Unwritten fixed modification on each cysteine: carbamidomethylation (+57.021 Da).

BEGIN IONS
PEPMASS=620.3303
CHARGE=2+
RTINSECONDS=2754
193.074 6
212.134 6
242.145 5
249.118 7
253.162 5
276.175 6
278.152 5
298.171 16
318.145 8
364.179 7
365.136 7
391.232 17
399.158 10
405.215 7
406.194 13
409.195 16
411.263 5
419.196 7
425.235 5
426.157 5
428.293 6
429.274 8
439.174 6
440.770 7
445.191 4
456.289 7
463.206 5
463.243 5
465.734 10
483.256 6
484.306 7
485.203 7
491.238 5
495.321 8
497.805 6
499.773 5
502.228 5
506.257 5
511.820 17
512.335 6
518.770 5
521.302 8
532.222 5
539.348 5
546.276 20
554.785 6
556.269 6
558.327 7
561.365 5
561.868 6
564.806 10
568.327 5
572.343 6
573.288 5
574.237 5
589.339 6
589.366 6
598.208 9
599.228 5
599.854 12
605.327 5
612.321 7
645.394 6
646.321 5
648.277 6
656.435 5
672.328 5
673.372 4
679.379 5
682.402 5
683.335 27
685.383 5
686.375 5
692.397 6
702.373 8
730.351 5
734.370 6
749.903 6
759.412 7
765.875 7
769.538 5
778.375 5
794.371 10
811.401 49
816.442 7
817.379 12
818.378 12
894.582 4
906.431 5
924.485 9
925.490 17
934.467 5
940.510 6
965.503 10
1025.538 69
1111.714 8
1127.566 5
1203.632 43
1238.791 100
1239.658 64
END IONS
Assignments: y2+ = 278.15; b3-H2O+ = 298.17; y3+ = 391.23; int(LQY) = 405.22; int(YEL) = 406.19; b4-H2O+ = 411.26; b4+ = 429.27; int(TLQY) = 506.26; y9-H2O++ = 554.79; y5+ = 683.34; b6-H2O+ = 702.37; y6-NH3+ = 794.37; y6+ = 811.40; y7+ = 924.49; y8+ = 1025.54; prec+ = 1239.66
What it could be:
1. LTTLQYELMK, 99%
Modifications: none | Precursor error: -9.7 ppm | Intensity explained: 31% | Bonds covered: 6 of 9

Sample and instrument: For digestion, trypsin was used.